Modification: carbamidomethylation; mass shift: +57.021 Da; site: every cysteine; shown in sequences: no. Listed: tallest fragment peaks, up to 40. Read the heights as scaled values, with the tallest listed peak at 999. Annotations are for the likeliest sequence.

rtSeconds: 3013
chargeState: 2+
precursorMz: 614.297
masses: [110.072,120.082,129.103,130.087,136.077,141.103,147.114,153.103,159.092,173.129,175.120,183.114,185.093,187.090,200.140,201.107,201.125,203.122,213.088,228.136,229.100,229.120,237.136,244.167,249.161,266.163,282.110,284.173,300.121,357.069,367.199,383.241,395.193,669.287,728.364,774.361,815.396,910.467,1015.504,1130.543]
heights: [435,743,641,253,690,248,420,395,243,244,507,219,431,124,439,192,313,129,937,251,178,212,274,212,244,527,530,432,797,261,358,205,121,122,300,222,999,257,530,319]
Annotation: y1 (147.114), y2 (284.173), y3 (383.241), y6 (728.364), y7 (815.396), y9 (1015.504), y10 (1130.543), b2 (213.088), b3 (300.121), y1-H2O (129.103), y1-NH3 (130.087), y2-H2O (266.163), y8-H2O (910.467), b3-H2O (282.110), b4-H2O (395.193), a2 (185.093), internal-SL-CO (173.129), internal-SL-H2O (183.114), internal-SL (201.125), internal-EV (229.120), internal-VH (237.136), imm H (110.072)
Proposed sequence: PDSLSSEEVHK - 99%
PTMs: none | Monoisotopic mass: 1226.5779 Da | Share of listed intensity explained: 63% | Bonds covered: 8 of 10 | Source protein: Calpain-8 (CAPN8, A6NHC0) | Protein's organism: Homo sapiens

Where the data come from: Material from Homo sapiens was analysed. Fragmentation mode: HCD.